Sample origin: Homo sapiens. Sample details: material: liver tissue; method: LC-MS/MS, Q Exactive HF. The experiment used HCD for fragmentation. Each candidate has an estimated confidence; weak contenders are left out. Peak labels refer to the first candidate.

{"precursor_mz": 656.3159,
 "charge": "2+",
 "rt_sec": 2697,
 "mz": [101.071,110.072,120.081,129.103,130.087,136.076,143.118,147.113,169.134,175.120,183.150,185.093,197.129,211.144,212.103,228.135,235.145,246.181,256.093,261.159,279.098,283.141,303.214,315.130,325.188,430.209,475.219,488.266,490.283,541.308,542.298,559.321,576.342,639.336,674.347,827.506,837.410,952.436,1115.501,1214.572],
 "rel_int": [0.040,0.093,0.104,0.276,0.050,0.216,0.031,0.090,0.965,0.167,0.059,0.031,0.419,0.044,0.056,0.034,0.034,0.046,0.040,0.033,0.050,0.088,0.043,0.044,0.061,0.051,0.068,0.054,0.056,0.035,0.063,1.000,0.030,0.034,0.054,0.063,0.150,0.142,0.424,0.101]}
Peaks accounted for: 175.120 = y1 +R | 559.321 = y5 | 674.347 = y6 +D | 837.410 = y7 +Y | 952.436 = y8 +D | 1115.501 = y9 +Y | 1214.572 = y10 +V | 197.129 = b2 +PV | 475.219 = b4 +YD | 541.308 = y5-H2O | 542.298 = y5-NH3 | 169.134 = a2 | 185.093 = internal-PS | 279.098 = internal-YD | 136.076 = imm Y
Plausible peptides:
#1 PVYDYDPSSLR (confidence 0.99)
Molecular formula: C59H86N14O20; Calculated monoisotopic mass: 1310.6143 Da; Precursor error: +2.3 ppm; Protein: Secreted phosphoprotein 24 (SPP2, Q13103); Protein's organism: Homo sapiens; Observed mass: 1310.617 Da; Stretches of unproven order: P7-L10